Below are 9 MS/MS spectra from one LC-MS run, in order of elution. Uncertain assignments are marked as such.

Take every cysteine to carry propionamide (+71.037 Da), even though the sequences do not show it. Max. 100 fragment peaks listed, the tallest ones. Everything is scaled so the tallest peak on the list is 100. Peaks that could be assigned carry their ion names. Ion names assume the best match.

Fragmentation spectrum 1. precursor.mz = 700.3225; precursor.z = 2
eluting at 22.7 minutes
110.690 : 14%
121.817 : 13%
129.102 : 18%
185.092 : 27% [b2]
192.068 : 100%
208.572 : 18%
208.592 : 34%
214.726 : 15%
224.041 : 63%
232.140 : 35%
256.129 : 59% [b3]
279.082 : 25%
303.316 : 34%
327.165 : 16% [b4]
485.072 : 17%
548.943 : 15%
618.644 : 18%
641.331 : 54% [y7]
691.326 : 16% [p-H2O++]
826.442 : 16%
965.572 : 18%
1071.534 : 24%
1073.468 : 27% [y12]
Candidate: [+42.0106]-AAAAGGGSCPGPGSAR
ID confidence: very likely, 90%

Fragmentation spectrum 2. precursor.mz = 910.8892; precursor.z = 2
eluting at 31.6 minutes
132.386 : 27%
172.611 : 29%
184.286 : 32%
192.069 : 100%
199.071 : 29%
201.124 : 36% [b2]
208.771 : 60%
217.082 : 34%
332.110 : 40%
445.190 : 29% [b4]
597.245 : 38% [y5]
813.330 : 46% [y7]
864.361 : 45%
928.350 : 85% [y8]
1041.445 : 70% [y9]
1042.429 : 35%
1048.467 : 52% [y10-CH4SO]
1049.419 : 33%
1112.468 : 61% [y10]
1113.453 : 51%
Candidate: ISEDTYALDSESSM[+15.9949]EK
ID confidence: very likely, 90%

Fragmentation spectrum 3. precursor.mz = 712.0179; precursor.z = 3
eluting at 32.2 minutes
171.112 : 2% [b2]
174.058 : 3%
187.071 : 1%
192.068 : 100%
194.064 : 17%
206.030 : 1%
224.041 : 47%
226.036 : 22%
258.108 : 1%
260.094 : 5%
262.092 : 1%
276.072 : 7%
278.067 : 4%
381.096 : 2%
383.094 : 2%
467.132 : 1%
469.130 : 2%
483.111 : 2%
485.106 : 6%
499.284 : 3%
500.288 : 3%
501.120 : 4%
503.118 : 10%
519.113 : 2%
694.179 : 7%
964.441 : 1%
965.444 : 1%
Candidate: VAEGSSEGATANIEAYRPSPK
ID confidence: toss-up, 60%

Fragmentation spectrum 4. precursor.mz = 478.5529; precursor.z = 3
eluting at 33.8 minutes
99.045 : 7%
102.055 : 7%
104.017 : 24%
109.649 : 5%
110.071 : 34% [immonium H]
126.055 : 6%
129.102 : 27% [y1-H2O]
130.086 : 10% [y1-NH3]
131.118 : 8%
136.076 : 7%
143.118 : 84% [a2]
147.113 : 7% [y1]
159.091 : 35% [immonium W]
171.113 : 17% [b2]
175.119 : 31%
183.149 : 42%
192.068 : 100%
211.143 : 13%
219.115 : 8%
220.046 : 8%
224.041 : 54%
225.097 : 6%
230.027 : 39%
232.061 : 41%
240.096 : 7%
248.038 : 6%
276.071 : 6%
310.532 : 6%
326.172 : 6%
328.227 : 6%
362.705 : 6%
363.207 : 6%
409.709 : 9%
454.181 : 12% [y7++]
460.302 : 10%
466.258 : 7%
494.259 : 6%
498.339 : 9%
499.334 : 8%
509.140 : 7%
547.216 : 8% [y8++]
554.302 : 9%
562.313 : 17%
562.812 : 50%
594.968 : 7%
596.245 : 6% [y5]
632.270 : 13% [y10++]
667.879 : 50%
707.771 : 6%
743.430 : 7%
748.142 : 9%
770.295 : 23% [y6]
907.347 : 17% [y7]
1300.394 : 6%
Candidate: AVGIWHCGSCMK
ID confidence: near certain, 99%

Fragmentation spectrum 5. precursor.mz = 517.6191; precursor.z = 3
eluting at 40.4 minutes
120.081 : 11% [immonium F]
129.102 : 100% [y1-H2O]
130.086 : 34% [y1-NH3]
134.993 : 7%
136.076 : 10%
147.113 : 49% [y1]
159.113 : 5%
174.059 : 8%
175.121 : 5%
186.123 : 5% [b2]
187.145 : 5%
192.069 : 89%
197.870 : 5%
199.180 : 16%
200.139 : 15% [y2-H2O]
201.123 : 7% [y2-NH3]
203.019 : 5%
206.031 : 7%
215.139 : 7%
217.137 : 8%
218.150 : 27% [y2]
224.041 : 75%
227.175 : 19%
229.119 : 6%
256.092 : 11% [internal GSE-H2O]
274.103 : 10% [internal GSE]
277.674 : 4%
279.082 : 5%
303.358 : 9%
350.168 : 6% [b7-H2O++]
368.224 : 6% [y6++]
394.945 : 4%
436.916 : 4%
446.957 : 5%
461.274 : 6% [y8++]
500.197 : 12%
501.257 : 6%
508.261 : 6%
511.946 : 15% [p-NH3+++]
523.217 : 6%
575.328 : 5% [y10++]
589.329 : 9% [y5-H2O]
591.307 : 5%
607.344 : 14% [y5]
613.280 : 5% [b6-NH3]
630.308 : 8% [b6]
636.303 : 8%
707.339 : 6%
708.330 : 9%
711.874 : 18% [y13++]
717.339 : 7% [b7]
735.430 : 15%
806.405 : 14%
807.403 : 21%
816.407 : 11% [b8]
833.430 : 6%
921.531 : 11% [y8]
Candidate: KGSEVESVKEFLAK
ID confidence: near certain, 99%

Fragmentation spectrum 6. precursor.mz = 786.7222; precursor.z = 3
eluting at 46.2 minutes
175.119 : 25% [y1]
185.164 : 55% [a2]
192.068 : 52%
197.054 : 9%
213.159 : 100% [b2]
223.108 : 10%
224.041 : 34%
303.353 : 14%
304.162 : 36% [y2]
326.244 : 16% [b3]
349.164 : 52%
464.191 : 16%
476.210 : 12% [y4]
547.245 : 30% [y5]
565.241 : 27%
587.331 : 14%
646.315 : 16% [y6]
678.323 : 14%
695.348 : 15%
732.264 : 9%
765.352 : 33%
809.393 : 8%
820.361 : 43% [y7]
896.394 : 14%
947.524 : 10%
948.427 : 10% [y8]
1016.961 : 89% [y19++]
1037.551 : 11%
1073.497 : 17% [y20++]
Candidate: LVLPAARPSDGGEFQCVAGDER
ID confidence: very likely, 90%

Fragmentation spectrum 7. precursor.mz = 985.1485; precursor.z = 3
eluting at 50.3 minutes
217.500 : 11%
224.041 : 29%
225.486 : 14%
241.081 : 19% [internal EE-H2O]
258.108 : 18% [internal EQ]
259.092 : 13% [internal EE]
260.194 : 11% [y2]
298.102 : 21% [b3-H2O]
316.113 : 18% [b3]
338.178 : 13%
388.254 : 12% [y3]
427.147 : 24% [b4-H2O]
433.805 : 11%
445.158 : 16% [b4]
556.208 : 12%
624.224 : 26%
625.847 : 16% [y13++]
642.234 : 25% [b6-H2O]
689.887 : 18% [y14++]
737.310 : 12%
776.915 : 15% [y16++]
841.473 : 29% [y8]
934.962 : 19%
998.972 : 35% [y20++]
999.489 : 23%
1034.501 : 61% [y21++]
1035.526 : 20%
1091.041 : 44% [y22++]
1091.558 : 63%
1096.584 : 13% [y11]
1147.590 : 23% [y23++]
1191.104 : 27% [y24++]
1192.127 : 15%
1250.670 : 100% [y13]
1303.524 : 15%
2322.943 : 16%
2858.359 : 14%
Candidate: EGEEQSLLAEEADSSKPGPSAPDVAAQLK
ID confidence: very likely, 90%

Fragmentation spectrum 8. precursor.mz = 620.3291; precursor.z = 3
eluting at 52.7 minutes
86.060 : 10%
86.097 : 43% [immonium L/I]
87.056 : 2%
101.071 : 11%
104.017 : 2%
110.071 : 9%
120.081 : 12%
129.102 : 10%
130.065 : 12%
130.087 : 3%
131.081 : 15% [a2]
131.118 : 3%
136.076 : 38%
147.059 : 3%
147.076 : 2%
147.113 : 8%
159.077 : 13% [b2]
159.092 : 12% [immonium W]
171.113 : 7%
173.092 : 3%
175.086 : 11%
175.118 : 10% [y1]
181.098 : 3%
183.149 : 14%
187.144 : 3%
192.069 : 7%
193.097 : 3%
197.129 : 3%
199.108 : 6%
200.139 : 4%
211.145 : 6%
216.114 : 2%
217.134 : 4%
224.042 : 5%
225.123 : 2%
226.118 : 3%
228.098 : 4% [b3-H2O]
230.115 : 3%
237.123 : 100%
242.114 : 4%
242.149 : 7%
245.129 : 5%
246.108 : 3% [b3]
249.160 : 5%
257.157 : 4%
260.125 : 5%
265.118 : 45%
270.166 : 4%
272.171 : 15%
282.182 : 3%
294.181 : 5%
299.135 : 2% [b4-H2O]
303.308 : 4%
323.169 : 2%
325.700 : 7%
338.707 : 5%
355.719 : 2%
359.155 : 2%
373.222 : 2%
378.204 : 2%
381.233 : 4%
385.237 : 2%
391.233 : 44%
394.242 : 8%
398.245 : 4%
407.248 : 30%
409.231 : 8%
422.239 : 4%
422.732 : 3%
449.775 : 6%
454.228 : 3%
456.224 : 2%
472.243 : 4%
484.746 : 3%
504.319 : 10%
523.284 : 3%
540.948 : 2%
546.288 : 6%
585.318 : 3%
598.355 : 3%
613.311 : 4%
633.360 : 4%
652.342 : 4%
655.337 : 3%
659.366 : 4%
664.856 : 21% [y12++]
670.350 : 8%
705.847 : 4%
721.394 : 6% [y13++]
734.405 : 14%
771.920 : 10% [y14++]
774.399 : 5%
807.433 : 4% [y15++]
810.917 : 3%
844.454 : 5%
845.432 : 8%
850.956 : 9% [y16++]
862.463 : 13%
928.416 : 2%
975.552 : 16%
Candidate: SASATLPSRVEGWAALSR
ID confidence: very likely, 90%

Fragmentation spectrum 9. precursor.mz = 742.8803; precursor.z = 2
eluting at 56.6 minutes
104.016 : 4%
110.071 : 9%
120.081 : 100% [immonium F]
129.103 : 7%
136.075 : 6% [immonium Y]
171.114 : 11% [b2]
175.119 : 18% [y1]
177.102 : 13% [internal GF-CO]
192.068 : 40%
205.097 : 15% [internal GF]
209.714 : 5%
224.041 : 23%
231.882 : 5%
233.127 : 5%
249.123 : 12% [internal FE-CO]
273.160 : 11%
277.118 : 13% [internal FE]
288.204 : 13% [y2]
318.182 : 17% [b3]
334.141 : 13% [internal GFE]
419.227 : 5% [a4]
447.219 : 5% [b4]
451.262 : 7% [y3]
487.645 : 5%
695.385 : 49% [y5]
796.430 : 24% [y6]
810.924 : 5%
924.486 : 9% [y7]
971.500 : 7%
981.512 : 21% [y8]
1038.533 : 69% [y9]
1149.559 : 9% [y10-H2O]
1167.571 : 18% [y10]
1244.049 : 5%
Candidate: LGFEGGQTPFYIR
ID confidence: near certain, 99%

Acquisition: The sample under study is from Mus musculus. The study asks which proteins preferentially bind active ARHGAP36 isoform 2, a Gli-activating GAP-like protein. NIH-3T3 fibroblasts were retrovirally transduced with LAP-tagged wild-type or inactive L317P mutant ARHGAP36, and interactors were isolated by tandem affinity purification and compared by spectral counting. Sample conditions: strain: NIH-3T3; material: fibroblast cells; treatment: retroviral transduction of ARHGAP36-LAP; time: 24 hours after transduction; medium: DMEM with 10% calf serum; extract: LAP tandem affinity purification (anti-GFP and S-protein beads), on-bead digest. Proteins were digested with trypsin.